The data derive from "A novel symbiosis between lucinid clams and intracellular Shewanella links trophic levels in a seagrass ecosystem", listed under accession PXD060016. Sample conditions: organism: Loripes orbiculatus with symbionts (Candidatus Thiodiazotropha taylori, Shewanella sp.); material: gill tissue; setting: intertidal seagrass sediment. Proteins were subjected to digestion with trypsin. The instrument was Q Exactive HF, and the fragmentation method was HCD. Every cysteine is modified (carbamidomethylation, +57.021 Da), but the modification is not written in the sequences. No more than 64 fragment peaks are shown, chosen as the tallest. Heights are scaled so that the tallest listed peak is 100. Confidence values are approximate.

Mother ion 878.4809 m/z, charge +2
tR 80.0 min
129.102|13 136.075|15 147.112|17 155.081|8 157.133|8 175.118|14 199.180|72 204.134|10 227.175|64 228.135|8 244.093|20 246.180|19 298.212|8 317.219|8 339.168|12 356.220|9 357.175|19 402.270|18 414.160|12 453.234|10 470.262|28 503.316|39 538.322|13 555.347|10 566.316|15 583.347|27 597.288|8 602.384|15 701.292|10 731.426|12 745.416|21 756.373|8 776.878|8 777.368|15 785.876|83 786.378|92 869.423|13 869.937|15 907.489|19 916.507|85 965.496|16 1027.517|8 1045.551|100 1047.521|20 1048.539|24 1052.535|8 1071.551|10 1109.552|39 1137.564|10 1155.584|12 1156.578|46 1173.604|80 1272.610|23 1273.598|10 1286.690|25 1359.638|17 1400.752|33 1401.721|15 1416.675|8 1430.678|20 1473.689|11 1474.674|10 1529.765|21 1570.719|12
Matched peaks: 129.10 y1-H2O+; 147.11 y1+; 199.18 a2+; 227.18 b2+; 228.14 internal-NL; 244.09 internal-EN; 246.18 y2+; 339.17 internal-LEN-H2O; 356.22 b3+; 357.18 internal-LEN; 402.27 y4+; 453.23 b4-NH3+; 470.26 b4+; 503.32 y5+; 555.35 a5+; 566.32 b5-NH3+; 583.35 b5+; 602.38 y6+; 731.43 y7+; 916.51 y9+; 1045.55 y10+; 1155.58 y11-H2O+; 1156.58 y11-NH3+; 1173.60 y11+; 1286.69 y12+; 1400.75 y13+; 1529.77 y14+
Possible peptides:
1. LLENLQEGQEVTGVVK, probability 99%
Modifications: none
Molecular formula: C76H130N20O27
Calculated mass: 1754.9414 Da
Bonds covered: 12 of 15
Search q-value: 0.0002
Measured neutral mass: 1754.947 Da
Stretches of unproven order: G8-Q9, G13-V14